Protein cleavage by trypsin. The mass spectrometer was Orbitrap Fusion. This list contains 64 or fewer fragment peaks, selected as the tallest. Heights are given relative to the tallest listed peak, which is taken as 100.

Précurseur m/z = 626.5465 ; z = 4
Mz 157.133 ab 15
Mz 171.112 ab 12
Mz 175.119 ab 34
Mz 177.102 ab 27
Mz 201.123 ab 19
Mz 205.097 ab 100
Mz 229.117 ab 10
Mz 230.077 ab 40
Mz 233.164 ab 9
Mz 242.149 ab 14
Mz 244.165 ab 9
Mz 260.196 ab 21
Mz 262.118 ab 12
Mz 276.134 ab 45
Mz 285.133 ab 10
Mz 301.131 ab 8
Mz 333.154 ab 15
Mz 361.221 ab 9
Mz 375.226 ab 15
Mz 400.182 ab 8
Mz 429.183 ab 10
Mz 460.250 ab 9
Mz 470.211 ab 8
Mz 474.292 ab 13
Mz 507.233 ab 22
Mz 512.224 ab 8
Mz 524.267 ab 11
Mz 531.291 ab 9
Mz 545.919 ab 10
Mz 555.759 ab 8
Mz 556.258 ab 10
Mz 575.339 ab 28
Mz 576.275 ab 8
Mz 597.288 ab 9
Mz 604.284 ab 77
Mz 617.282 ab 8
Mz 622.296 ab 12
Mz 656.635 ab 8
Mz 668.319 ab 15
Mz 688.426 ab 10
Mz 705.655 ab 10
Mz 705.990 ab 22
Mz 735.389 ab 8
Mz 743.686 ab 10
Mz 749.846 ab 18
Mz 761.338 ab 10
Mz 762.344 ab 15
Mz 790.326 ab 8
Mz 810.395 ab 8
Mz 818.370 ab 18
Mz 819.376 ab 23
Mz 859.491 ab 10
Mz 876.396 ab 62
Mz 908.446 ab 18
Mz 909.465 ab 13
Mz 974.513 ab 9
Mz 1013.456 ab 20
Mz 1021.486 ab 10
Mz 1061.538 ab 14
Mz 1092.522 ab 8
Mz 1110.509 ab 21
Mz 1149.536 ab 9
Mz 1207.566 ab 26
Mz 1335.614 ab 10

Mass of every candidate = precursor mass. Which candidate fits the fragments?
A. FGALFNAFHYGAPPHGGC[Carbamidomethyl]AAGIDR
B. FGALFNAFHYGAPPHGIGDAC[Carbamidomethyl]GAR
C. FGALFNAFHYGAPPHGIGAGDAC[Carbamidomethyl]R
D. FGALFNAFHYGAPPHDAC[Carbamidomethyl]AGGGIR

The peptide is FGALFNAFHYGAPPHGGC[Carbamidomethyl]AAGIDR (A).

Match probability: 99%
Peaks accounted for: [(171.112, "int(GI)"), (175.119, "y1"), (177.102, "a2"), (201.123, "int(ID-CO)"), (205.097, "b2"), (229.117, "int(ID)"), (242.149, "int(GAL)"), (262.118, "int(FN)"), (276.134, "b3"), (285.133, "int(FH)"), (301.131, "int(HY)"), (333.154, "int(FNA)"), (460.250, "y4"), (470.211, "int(NAFH)"), (507.233, "y10++"), (531.291, "y5"), (545.919, "y16+++"), (555.759, "y11++"), (556.258, "y11++ 13C"), (604.284, "y12++"), (622.296, "prec-NH3++++"), (656.635, "y19+++"), (668.319, "y14++"), (705.655, "y20+++"), (705.990, "y20+++ 13C"), (749.846, "y15++"), (818.370, "y16++"), (819.376, "y8"), (876.396, "y9"), (1013.456, "y10"), (1110.509, "y11"), (1207.566, "y12"), (1335.614, "y14")]